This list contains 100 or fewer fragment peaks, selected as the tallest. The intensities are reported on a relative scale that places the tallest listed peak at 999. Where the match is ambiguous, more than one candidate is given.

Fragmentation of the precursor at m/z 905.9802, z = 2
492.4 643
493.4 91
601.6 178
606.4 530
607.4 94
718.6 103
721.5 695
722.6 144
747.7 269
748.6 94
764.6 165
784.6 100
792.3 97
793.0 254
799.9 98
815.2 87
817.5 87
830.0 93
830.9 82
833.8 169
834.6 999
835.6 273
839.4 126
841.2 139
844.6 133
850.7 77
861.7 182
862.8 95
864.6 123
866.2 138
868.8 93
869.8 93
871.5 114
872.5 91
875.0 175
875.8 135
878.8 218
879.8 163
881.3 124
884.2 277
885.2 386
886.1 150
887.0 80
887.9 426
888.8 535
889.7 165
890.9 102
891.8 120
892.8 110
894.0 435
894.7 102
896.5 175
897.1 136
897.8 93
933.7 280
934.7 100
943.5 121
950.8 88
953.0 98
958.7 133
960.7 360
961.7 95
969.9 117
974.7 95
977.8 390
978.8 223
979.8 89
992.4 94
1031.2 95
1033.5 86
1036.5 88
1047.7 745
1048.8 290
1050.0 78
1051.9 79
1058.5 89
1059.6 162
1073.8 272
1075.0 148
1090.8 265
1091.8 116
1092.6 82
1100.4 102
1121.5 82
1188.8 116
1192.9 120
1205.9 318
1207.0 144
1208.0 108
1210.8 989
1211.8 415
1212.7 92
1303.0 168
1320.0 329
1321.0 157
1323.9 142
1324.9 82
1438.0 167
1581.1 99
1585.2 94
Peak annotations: 492.4 (y4) | 606.4 (y5 +N) | 721.5 (y6 +D) | 834.6 (y7 +L) | 933.7 (y8 +V) | 1047.7 (y9 +N) | 1210.8 (y10 +Y) | 1323.9 (y11 +L) | 1438.0 (y12 +N) | 601.6 (b5) | 764.6 (b6 +Y) | 977.8 (b8 +NV) | 1090.8 (b9 +L) | 1205.9 (b10 +D) | 1320.0 (b11 +N) | 861.7 (b7-NH3) | 960.7 (b8-NH3) | 1073.8 (b9-NH3) | 1188.8 (b10-NH3) | 850.7 (a7) | 897.1 (precursor-H2O^2) | 493.4 (y4 isotope) | 607.4 (y5 isotope) | 722.6 (y6 isotope) | 835.6 (y7 isotope) | 862.8 (b7-NH3 isotope) | 934.7 (y8 isotope) | 961.7 (b8-NH3 isotope) | 978.8 (b8 isotope) | 1048.8 (y9 isotope) | 1091.8 (b9 isotope) | 1207.0 (b10 isotope) | 1211.8 (y10 isotope) | 1321.0 (b11 isotope) | 1324.9 (y11 isotope)
Suggested sequence: ILFNLYNVLDNPYGR (near certain, 99%)
Modifications: none; Elemental formula: C85H127N21O23; Theoretical neutral mass: 1809.9414 Da; Intensity explained: 53%; Bonds covered: 9 of 14; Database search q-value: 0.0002; Observed mass: 1809.946 Da; Order not fixed by the main ion series: I1-F3, P12-R15

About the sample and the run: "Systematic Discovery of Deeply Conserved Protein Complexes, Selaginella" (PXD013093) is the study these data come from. The sample was taken from Selaginella moellendorffii. Sample details: run type: fraction series; material: green tissue; extract: native protein extract, size exclusion chromatography; fraction: SEC fraction 05. Cleavage enzyme: trypsin. The instrument used was Orbitrap Fusion Lumos. MS2 resolution: low (0.5 m/z tolerance).